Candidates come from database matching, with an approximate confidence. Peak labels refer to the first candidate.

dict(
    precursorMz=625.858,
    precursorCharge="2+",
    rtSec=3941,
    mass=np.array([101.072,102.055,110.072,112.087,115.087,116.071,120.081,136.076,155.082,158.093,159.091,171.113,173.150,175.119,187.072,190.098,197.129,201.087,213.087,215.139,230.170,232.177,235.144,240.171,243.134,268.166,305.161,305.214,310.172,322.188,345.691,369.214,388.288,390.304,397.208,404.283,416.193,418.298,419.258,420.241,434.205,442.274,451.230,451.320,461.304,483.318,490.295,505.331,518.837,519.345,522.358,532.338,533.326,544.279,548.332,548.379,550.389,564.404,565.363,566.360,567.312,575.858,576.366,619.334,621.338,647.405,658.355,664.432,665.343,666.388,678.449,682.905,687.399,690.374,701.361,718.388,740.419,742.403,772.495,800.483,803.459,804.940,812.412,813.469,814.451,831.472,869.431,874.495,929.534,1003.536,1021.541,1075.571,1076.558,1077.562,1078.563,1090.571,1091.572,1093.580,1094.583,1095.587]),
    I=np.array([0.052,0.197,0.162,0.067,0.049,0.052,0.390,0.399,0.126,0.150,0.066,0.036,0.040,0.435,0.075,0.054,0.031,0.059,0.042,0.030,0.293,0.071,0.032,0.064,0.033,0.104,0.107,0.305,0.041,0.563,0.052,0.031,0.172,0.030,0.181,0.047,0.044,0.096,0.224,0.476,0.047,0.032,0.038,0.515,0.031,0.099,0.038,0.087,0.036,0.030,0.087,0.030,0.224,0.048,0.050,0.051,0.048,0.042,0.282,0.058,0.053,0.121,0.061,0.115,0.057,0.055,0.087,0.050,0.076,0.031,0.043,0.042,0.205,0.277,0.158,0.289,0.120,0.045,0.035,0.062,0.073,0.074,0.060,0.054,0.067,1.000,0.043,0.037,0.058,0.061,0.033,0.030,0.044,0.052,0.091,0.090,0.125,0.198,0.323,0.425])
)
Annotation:
mz,ion
102.055,immonium E
112.087,immonium R-NH3
120.081,immonium F
158.093,y1-NH3
175.119,y1
268.166,IPG internal
305.161,y2-NH3
305.214,cleaved tag
322.188,y2
397.208,PGIE internal
420.241,b1
434.205,y3-NH3
451.230,y3
505.331,a2
533.326,b2
544.279,PGIEF internal
621.338,y5
687.399,b4
701.361,y6-NH3
718.388,y6
800.483,b5
813.469,y7-H2O
814.451,y7-NH3
831.472,y7
929.534,b6
Rank 1: [TMTpro]-DIPGIEFR
How sure: 99%
Mods: a TMTpro tag on the N-terminus
Elemental formula: C51[13C]7H92N12[15N]2O16
Matched intensity: 44%
Bonds covered: 7 of 7
Neutral mass: 1249.701 Da
Order not shown by the fragments: none

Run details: Biological source: Arabidopsis thaliana. Recorded for this sample: material: seedlings; medium: MS solid medium. Digestion protease: trypsin. Instrument: Q Exactive HF, HCD.